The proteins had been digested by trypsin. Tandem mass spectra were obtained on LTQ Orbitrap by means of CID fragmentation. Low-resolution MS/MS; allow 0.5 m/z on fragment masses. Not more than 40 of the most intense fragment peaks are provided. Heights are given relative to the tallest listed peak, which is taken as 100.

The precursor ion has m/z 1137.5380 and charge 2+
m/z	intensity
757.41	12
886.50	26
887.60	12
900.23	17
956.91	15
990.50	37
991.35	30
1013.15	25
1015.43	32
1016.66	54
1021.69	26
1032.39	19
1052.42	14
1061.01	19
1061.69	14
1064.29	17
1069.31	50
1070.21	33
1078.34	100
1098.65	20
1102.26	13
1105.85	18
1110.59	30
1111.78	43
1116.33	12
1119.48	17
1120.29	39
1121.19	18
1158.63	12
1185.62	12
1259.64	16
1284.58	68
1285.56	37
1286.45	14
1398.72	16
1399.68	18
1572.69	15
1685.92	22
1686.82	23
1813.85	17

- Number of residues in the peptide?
  Length: 21 residues.

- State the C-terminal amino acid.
  Threonine, i.e. T.

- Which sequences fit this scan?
  1) LEGGKGDQDDLGVNC[Propionamide]LQNNLT, 0.90

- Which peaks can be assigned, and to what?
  {"990.50": "y8", "1259.64": "y11", "1016.66": "y19++", "1015.43": "b10", "1185.62": "b12", "1284.58": "b13", "1398.72": "b14", "1572.69": "b15", "1685.92": "b16", "1813.85": "b17", "1021.69": "b19++", "1078.34": "b20++", "1110.59": "b11-H2O", "757.41": "a8", "991.35": "y8 13C", "1285.56": "b13 13C", "1686.82": "b16 13C"}

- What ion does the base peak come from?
  At m/z 1078.34: b20++, corresponding to the first 20 residues (LEGGKGDQDDLGVNCLQNNL), charge 2+.

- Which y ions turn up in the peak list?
  y8, y11 and y19.

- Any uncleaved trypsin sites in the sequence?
  1, on the C-terminal side of K5.